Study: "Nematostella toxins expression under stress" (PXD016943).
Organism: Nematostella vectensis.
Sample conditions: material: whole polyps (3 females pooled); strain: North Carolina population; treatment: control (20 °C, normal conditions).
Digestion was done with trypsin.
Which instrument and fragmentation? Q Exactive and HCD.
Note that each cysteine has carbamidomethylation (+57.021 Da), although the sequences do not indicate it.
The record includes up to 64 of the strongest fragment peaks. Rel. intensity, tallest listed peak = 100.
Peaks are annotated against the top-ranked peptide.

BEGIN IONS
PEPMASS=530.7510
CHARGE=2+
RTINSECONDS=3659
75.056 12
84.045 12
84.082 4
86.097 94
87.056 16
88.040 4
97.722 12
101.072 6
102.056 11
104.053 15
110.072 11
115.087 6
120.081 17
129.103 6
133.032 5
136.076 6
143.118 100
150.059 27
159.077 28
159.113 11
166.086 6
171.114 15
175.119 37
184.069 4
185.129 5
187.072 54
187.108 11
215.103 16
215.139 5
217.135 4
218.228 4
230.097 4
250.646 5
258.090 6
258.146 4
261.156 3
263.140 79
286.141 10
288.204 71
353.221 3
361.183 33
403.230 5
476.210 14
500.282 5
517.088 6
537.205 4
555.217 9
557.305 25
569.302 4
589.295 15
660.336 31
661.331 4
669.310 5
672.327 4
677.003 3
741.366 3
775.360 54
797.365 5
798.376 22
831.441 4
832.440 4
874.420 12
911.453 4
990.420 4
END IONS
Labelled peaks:
175.119 y(1) +R
361.183 y(3) +GE
476.210 y(4) +D
589.295 y(5) +L
660.336 y(6) +A
775.360 y(7) +D
874.420 y(8) +V
187.072 b(2) +DA
286.141 b(3) +V
88.040 a(1)
159.077 a(2)
258.146 a(3)
84.045 imm E-H2O
86.097 imm L/I
102.056 imm E
Suggested sequence: DAVDALDGER
Est. probability: 99%
Elemental formula: C42H69N13O19; Bond coverage: 7 of 9; Taxon: Nematostella vectensis; Observed mass: 1059.487 Da; Residues the ladder does not order: D1-A2, G8-E9